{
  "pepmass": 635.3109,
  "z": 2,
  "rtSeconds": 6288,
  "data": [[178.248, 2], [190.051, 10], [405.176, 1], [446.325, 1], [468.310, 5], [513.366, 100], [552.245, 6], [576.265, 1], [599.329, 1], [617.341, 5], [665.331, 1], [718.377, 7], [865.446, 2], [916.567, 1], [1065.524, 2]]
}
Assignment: LEFSQIFAEW [highly likely, 90%]
Modifications: none
Formula: C62H84N12O17
Mass error: -0.4 ppm
Matched intensity: 13%
Backbone bonds with an ion: 4 of 9
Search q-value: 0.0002
Source protein: Integrator complex subunit 9 (INTS9, Q9NV88)
Protein positions: 337-346
Taxon: Homo sapiens
Explained peaks: b(6) at 718.377, y(4) at 552.245, b(9) at 1065.524, b(7) at 865.446, y(3) at 405.176, y(5) at 665.331

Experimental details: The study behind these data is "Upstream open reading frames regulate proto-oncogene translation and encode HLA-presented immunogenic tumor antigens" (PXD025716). The sample under study is from Homo sapiens. The sample: material: CD34-enriched hematopoietic progenitor cells from mobilized blood; clinical group: benign (no hematological malignancy); extract: HLA class I peptides (W6/32 immunoaffinity); method: nano-LC-MS/MS, Orbitrap Fusion Lumos, CID, positive. Protease treatment was omitted before the peptides were measured. Spectra were acquired by CID fragmentation.